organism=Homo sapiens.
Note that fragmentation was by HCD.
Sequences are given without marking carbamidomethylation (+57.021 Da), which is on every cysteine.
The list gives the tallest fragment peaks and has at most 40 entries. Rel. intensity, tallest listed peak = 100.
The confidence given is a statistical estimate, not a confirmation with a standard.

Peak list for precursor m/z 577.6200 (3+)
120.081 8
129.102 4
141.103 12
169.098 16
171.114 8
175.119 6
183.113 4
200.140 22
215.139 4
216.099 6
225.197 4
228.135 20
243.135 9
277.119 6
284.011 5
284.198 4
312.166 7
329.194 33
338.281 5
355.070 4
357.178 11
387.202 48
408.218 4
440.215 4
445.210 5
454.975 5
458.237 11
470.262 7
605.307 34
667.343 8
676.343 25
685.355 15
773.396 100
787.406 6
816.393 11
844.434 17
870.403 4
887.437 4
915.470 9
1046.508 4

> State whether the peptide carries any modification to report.
None to report.

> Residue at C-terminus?
The residue is arginine (R).

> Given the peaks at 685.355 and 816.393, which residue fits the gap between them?
They sit 131.038 apart, and that matches methionine (M) (residue mass 131.040).

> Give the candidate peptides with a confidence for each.
NLELSQMAAPAFEPGR (confidence 0.90)

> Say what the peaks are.
120.081 = F immonium, 141.103 = internal-AP-28, 169.098 = internal-AP, 175.119 = y1, 200.140 = a2, 215.139 = internal-LE-28, 216.099 = internal-SQ, 228.135 = b2, 243.135 = internal-LE, 277.119 = internal-FE, 312.166 = y3-17, 329.194 = y3, 357.178 = b3, 387.202 = y7^2, 445.210 = internal-PAFE, 458.237 = y4, 470.262 = b4, 605.307 = y5, 667.343 = b6-18, 676.343 = y6, 685.355 = b6, 773.396 = y7, 816.393 = b7, 844.434 = y8, 870.403 = b8-17, 887.437 = b8, 915.470 = y9, 1046.508 = y10

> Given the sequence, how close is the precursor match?
m/z (calc) = 577.6225; error = -4.4 ppm.